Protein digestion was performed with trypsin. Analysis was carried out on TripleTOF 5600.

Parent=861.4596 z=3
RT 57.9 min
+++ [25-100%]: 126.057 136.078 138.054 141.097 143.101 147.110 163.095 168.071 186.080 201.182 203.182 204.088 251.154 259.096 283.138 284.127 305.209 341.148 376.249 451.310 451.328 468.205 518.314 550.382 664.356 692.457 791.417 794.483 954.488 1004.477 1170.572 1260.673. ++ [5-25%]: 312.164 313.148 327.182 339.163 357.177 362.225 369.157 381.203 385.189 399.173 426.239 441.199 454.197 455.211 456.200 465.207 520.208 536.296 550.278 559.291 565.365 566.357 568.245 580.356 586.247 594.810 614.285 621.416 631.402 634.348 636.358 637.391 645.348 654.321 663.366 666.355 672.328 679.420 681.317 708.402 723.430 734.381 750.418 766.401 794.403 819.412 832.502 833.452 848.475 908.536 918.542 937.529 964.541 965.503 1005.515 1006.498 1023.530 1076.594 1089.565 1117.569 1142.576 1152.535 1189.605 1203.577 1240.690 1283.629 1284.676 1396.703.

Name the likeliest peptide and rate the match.
1) [iTRAQ8plex]-ATGQEYSELLSEFMAAVK[iTRAQ8plex] [0.99]

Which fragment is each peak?
451.310: y1, 550.382: y2, 621.416: y3, 692.457: y4, 376.249: b1, 791.417: b5, 954.488: b6, 1170.572: b8, 1283.629: b9, 1396.703: b10, 645.348: b4-NH3, 1152.535: b8-H2O, 136.078: imm(Y), 305.209: tag ion

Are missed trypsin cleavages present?
No, none.

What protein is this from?
Malic enzyme (Ahy_A05g023259, A0A445D2W2), residues 268 to 285.

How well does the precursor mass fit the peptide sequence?
Theory gives m/z 861.4592; the error is then +0.4 ppm.

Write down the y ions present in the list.
y1, y2, y3 and y4.